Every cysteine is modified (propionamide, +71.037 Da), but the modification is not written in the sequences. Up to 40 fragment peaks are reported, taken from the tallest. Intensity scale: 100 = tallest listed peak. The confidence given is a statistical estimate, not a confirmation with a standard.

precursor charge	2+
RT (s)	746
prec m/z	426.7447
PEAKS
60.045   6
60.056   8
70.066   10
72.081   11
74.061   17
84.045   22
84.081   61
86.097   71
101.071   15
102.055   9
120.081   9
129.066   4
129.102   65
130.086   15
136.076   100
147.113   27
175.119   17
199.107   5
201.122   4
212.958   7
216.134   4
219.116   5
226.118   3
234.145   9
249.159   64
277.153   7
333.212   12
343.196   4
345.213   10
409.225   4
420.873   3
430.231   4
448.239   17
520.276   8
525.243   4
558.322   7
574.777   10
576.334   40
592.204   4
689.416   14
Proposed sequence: YLKDVSK
How sure: confident, 99%
Next best: n/a
Modifications: none; Chemical formula: C39H65N9O12; Bonds covered: 6 of 6; Taxon: Bos taurus
Fragment assignments:
- 60.045: imm(S)
- 72.081: imm(V)
- 84.081: imm(K-NH3)
- 86.097: imm(L/I)
- 129.102: y1-H2O+
- 130.086: y1-NH3+
- 136.076: imm(Y)
- 147.113: y1+
- 216.134: y2-H2O+
- 234.145: y2+
- 249.159: a2+
- 277.153: b2+
- 333.212: y3+
- 343.196: internal KDV
- 345.213: y6++
- 430.231: y4-H2O+
- 448.239: y4+
- 520.276: b4+
- 558.322: y5-H2O+
- 576.334: y5+
- 689.416: y6+

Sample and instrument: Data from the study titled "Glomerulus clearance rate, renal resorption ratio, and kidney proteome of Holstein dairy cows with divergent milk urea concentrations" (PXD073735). Species: Bos taurus. Experimental condition: strain: German Holstein; material: kidney cortex and medulla; medium: total mixed ration, 15% crude protein. The peptides come from proteins digested with trypsin. These spectra were measured on Q Exactive HF.